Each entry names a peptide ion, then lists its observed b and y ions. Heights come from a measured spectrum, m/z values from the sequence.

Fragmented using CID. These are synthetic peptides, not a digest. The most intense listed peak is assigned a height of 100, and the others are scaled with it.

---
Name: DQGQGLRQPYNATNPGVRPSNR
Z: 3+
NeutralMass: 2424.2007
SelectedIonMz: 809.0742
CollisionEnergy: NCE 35
x: [441.749, 473.247, 728.416, 755.379, 772.366, 835.922, 883.438, 976.988, 1069.030, 1126.052]
rel_int: [25.0, 75.0, 25.0, 50.0, 100.0, 50.0, 50.0, 75.0, 50.0, 100.0]
ann: ["y(8)^2", "y(4)", "y(6)", "b(7)", "b(14)^2", "y(15)^2", "b(8)", "b(18)^2", "b(20)^2", "b(21)^2"]

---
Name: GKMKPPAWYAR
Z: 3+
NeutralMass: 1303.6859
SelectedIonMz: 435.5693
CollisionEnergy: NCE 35
x: [159.086, 175.119, 186.124, 205.113, 246.156, 271.660, 298.153, 317.164, 320.186, 333.672, 355.705, 382.198, 409.219, 430.724, 445.259, 448.744, 494.772, 542.312, 560.292, 565.794, 595.299, 624.340, 666.336, 710.402, 763.389, 860.441, 896.481]
rel_int: [3.0, 6.0, 32.0, 2.0, 10.0, 5.0, 9.0, 9.0, 8.0, 2.0, 20.0, 35.0, 53.0, 28.0, 4.0, 13.0, 53.0, 4.0, 100.0, 6.0, 54.0, 1.0, 19.0, 12.0, 30.0, 71.0, 2.0]
ann: ["b(3)^2", "y(1)", "b(2)", "y(3)^2", "y(2)", "b(5)^2", "y(4)^2", "b(3)", "b(6)^2", "y(5)^2", "b(7)^2", "y(6)^2", "y(3)", "y(7)^2", "b(4)", "b(8)^2", "y(8)^2", "b(5)", "y(9)^2", "b(10)^2", "y(4)", "y(10)^2", "y(5)", "b(7)", "y(6)", "y(7)", "b(8)"]

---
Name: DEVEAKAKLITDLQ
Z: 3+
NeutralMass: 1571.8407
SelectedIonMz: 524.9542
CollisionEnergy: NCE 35
x: [245.077, 260.160, 344.145, 473.188, 476.235, 544.225, 549.314, 550.837, 599.838, 615.359, 657.351, 664.893, 672.320, 713.893, 743.357]
rel_int: [9.0, 3.0, 5.0, 2.0, 11.0, 2.0, 9.0, 1.0, 2.0, 7.0, 18.0, 21.0, 1.0, 100.0, 1.0]
ann: ["b(2)", "y(2)", "b(3)", "b(4)", "y(4)", "b(5)", "b(10)^2", "y(10)^2", "b(11)^2", "y(11)^2", "b(12)^2", "y(12)^2", "b(6)", "b(13)^2", "b(7)"]

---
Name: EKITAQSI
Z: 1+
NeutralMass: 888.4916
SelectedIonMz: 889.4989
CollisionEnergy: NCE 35
x: [258.145, 347.193, 371.229, 418.230, 472.277, 519.277, 543.314, 632.361, 671.372, 758.404, 760.456]
rel_int: [6.0, 12.0, 26.0, 3.0, 27.0, 39.0, 48.0, 27.0, 100.0, 88.0, 14.0]
ann: ["b(2)", "y(3)", "b(3)", "y(4)", "b(4)", "y(5)", "b(5)", "y(6)", "b(6)", "b(7)", "y(7)"]

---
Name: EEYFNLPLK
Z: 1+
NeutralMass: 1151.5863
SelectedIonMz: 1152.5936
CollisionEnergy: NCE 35
x: [357.250, 422.156, 470.334, 584.377, 731.445, 796.351, 893.404, 894.508, 1006.488, 1023.551]
rel_int: [36.8, 10.5, 15.8, 21.1, 10.5, 52.6, 15.8, 100.0, 42.1, 26.3]
ann: ["y(3)", "b(3)", "y(4)", "y(5)", "y(6)", "b(6)", "b(7)", "y(7)", "b(8)", "y(8)"]

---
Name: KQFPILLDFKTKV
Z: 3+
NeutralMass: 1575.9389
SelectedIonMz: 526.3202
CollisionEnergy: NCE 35
x: [246.181, 251.145, 257.161, 307.687, 311.700, 347.229, 364.229, 369.213, 404.229, 420.771, 425.755, 475.324, 478.284, 482.297, 501.282, 538.839, 551.818, 587.366, 614.366, 615.866, 622.392, 660.900, 666.390, 724.929, 727.450, 730.437, 737.419, 840.534, 850.503, 955.561, 963.587, 1076.671, 1102.630, 1173.724, 1230.724]
rel_int: [3.3, 3.3, 3.3, 2.2, 57.6, 9.8, 7.6, 13.0, 10.9, 8.7, 45.7, 28.3, 34.8, 41.3, 22.8, 2.2, 2.2, 39.1, 56.5, 23.9, 32.6, 75.0, 32.6, 100.0, 55.4, 60.9, 62.0, 5.4, 31.5, 19.6, 9.8, 1.1, 2.2, 6.5, 2.2]
ann: ["y(2)", "b(4)^2", "b(2)", "b(5)^2", "y(5)^2", "y(3)", "b(6)^2", "y(6)^2", "b(3)", "b(7)^2", "y(7)^2", "y(4)", "b(8)^2", "y(8)^2", "b(4)", "y(9)^2", "b(9)^2", "y(10)^2", "b(5)", "b(10)^2", "y(5)", "y(11)^2", "b(11)^2", "y(12)^2", "b(6)", "b(12)^2", "y(6)", "b(7)", "y(7)", "b(8)", "y(8)", "y(9)", "b(9)", "y(10)", "b(10)"]

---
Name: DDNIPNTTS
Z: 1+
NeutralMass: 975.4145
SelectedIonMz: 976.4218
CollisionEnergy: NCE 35
x: [458.188, 519.241, 632.325, 669.284, 746.368, 770.332, 871.379]
rel_int: [2.0, 100.0, 3.0, 1.0, 2.0, 9.0, 30.0]
ann: ["b(4)", "y(5)", "y(6)", "b(6)", "y(7)", "b(7)", "b(8)"]

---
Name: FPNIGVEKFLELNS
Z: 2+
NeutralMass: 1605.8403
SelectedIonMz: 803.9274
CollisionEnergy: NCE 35
x: [245.128, 333.177, 359.171, 425.737, 443.245, 462.219, 472.255, 490.258, 516.779, 529.277, 539.793, 568.303, 573.321, 575.304, 624.845, 628.345, 637.843, 681.867, 694.385, 722.372, 730.393, 751.406, 757.388, 850.467, 885.483, 979.509, 1032.551, 1078.578, 1135.599, 1145.635, 1248.683, 1274.678, 1362.726, 1387.762]
rel_int: [19.0, 4.0, 7.0, 3.0, 4.0, 3.0, 10.0, 2.0, 8.0, 9.0, 3.0, 3.0, 7.0, 6.0, 11.0, 22.0, 9.0, 52.0, 28.0, 23.0, 100.0, 58.0, 18.0, 11.0, 8.0, 19.0, 9.0, 5.0, 32.0, 18.0, 7.0, 21.0, 64.0, 12.0]
ann: ["b(2)", "y(3)", "b(3)", "y(7)^2", "b(8)^2", "y(4)", "b(4)", "y(8)^2", "b(9)^2", "b(5)", "y(9)^2", "y(10)^2", "b(10)^2", "y(5)", "y(11)^2", "b(6)", "b(11)^2", "y(12)^2", "b(12)^2", "y(6)", "y(13)^2", "b(13)^2", "b(7)", "y(7)", "b(8)", "y(8)", "b(9)", "y(9)", "y(10)", "b(10)", "y(11)", "b(11)", "y(12)", "b(12)"]

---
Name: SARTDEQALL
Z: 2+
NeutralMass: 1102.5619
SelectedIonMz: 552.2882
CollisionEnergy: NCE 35
x: [245.186, 430.199, 444.282, 473.254, 486.741, 531.252, 660.295, 788.353, 789.399, 859.390, 972.474]
rel_int: [4.0, 18.0, 1.0, 18.0, 100.0, 1.0, 2.0, 4.0, 2.0, 22.0, 5.0]
ann: ["y(2)", "b(8)^2", "y(4)", "y(8)^2", "b(9)^2", "b(5)", "b(6)", "b(7)", "y(7)", "b(8)", "b(9)"]

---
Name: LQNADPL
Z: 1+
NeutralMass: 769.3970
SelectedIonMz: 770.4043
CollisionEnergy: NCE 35
x: [229.155, 242.150, 356.193, 427.230, 529.262, 542.257, 639.310]
rel_int: [2.0, 5.0, 3.0, 7.0, 4.0, 100.0, 1.0]
ann: ["y(2)", "b(2)", "b(3)", "b(4)", "y(5)", "b(5)", "b(6)"]